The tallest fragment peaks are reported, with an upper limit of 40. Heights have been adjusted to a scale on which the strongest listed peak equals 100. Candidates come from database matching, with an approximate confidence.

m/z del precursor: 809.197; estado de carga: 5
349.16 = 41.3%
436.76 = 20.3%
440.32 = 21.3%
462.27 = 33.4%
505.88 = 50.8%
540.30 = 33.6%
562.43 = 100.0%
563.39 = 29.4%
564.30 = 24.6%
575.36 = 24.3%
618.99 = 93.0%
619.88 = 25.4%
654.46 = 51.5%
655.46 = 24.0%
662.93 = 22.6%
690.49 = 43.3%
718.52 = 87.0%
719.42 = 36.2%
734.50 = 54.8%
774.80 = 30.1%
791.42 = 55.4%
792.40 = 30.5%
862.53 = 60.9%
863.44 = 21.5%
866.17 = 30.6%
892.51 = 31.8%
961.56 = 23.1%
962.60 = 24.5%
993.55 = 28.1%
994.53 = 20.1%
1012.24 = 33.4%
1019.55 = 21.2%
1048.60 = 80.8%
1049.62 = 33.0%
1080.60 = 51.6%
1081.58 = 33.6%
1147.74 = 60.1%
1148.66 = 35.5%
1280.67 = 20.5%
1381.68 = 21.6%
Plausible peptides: {"RHSHDDMMLLAQLSLPSSPSSLNEDSLSTTSELLSSR": 0.90}
Theoretical neutral mass: 4040.9419 Da | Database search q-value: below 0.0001 | Protein's organism: Mus musculus | Measured neutral mass: 4040.949 Da
Marked peaks: 349.16 -> y3, 440.32 -> b7²⁺, 462.27 -> y4, 505.88 -> b8²⁺, 562.43 -> b9²⁺, 575.36 -> y5, 618.99 -> b10²⁺, 654.46 -> b11²⁺, 718.52 -> b12²⁺, 774.80 -> b13²⁺, 791.42 -> y7, 792.40 -> y7+i, 892.51 -> y8, 993.55 -> y9, 994.53 -> y9+i, 1012.24 -> y19²⁺, 1080.60 -> y10, 1081.58 -> y10+i, 1147.74 -> y22²⁺, 1280.67 -> y12, 1381.68 -> b25²⁺

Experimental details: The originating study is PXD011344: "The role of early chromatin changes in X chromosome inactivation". Material from Mus musculus was analysed. Proteins were cut into peptides with trypsin. Acquired on Orbitrap Fusion with HCD. Fragment masses are of low resolution, good to about 0.5 m/z.